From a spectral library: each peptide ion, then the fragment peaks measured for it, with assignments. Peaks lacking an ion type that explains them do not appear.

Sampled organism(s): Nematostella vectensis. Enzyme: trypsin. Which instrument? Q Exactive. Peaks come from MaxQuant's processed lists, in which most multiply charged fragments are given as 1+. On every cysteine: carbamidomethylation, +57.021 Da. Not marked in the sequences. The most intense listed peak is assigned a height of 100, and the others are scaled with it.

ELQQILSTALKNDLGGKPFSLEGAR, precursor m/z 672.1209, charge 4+
186.124 6 GK internal
199.180 5 IL-CO internal
214.155 5 LQ-CO internal
215.139 18 a(2)
225.123 10 b(2)-H2O
227.175 4 IL internal
242.150 7 LQ internal
257.124 9 QQ internal
303.178 5 y(3)
353.182 30 b(3)-H2O
370.210 5 LQQ internal
481.241 16 b(4)-H2O
545.305 4 y(5)
632.339 11 y(6)
779.402 7 y(7)
876.456 100 y(8)
1085.596 5 y(21)-NH3²⁺
1118.593 13 y(11)
1231.678 25 y(12)
1460.748 17 y(14)
1549.871 4 b(14)-H2O
1588.842 21 y(15)
1701.921 12 y(16)
1772.962 9 y(17)
1874.015 11 y(18)
1961.042 68 y(19)
2056.113 4 y(20)-H2O
2074.127 70 y(20)
2187.217 5 y(21)
2297.249 39 y(22)-H2O
2315.274 10 y(22)
2425.314 41 y(23)-H2O
Estimated probability: 0.99

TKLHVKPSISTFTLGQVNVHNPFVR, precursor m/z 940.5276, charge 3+
209.140 4 HV-CO internal
237.134 11 HV internal
251.150 13 LH internal
325.223 5 b(3)-H2O
343.235 5 b(3)
350.217 12 LHV internal
385.209 10 y(6)²⁺
452.297 5 a(4)
480.293 19 b(4)
518.308 49 y(4)
551.368 5 a(5)
579.361 59 b(5)
632.352 31 y(5)
707.455 21 b(6)
740.908 7 y(13)²⁺
769.410 52 y(6)
868.478 9 y(7)
982.522 71 y(8)
1048.557 5 y(19)-NH3²⁺
1081.585 50 y(9)
1121.115 47 y(20)²⁺
1151.642 5 b(21)²⁺
1209.643 14 y(10)
1249.640 5 y(11)-NH3
1266.668 100 y(11)
1379.751 23 y(12)
1422.804 20 b(13)-H2O
1440.819 15 b(13)
1480.801 10 y(13)
1535.893 13 b(14)-H2O
1738.981 25 b(16)
1838.057 13 b(17)
2051.160 13 b(19)
2113.113 90 y(19)
2340.276 12 y(21)
2477.340 18 y(22)
2590.419 23 y(23)
Estimated probability: 0.99